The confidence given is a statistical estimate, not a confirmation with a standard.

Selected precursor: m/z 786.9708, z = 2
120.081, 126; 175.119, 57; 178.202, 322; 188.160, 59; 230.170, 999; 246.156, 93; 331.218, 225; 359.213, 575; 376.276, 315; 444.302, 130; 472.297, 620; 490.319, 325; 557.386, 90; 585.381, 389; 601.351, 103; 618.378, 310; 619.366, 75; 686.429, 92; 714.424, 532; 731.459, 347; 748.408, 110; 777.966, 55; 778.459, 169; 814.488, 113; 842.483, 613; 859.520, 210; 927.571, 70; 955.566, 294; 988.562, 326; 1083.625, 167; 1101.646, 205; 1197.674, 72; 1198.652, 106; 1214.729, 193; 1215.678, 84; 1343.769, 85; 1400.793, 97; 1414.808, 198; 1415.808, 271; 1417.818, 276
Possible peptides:
1. (tmt)-ELIEQLQNK(tmt) - strong
2. (tmt)-EILEQLQNK(tmt) - very weak
These differ only by I and L, which have the same mass.
Precursor mass error: -1.1 ppm
Matched intensity: 79%
Precursor neutral mass: 1571.927 Da
Fragment annotation (top candidate): 230.170 is intact tag | 472.297 is b2 | 842.483 is b5 | 359.213 is b1 | 714.424 is b4 | 585.381 is b3 | 731.459 is y4 | 988.562 is y6 | 490.319 is y2 | 376.276 is y1 | 618.378 is y3 | 955.566 is b6 | 331.218 is a1 | 859.520 is y5 | 1101.646 is y7 | 1214.729 is y8 | 778.459 is prec-NH3++ | 1083.625 is b7 | 444.302 is a2 | 814.488 is a5 | 601.351 is y3-NH3 | 686.429 is a4 | 557.386 is a3 | 1197.674 is b8 | 927.571 is a6 | 777.966 is prec-H2O++

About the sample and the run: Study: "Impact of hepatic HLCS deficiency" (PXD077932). The sample was obtained from Mus musculus. The protein sample was treated with trypsin for digestion. Which instrument and fragmentation? Orbitrap Fusion Lumos and HCD.